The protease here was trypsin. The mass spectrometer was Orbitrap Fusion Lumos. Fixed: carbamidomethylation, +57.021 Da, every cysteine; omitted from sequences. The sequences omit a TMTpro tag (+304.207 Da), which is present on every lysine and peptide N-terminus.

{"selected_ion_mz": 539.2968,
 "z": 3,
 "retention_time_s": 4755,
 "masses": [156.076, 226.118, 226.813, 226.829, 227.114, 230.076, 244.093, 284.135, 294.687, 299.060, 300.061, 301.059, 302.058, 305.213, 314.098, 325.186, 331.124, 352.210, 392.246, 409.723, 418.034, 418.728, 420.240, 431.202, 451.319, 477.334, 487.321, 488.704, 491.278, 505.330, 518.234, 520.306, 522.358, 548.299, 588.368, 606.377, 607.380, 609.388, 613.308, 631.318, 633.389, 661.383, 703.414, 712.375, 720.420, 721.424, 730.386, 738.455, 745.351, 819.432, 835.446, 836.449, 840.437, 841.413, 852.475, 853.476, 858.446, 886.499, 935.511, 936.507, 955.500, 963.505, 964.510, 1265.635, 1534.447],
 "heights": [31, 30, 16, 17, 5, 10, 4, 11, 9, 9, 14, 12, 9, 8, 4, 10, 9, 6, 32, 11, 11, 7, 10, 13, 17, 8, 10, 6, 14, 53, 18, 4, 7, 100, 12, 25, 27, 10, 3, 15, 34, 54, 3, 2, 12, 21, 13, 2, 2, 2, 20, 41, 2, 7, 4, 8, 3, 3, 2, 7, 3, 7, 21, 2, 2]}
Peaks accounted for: 156.076 is y1+, 227.114 is y2+, 284.135 is y3+, 431.202 is y4+, 518.234 is y5+, 631.318 is y6+, 730.386 is y7+, 858.446 is y8+, 955.500 is y9+, 420.240 is b1+, 491.278 is b2+, 548.299 is b3+, 661.383 is b4+, 886.499 is b6+, 613.308 is y6-H2O+, 712.375 is y7-H2O+, 840.437 is y8-H2O+, 841.413 is y8-NH3+, 392.246 is a1+, 520.306 is a3+, 633.389 is a4+, 325.186 is internal PQV, 305.213 is cleaved tag
Candidate: DAGIPQVLSFGAH
How sure: 99%
Modifications: only the fixed ones; Molecular formula: C67[13C]7H115N17[15N]2O21; Mass error: -0.3 ppm; Share of listed intensity explained: 44%; Cleavages seen: 12 of 12; Protein: Outer membrane protein beta-barrel domain-containing protein (Bd3340, Q6MI35); Precursor neutral mass: 1614.869 Da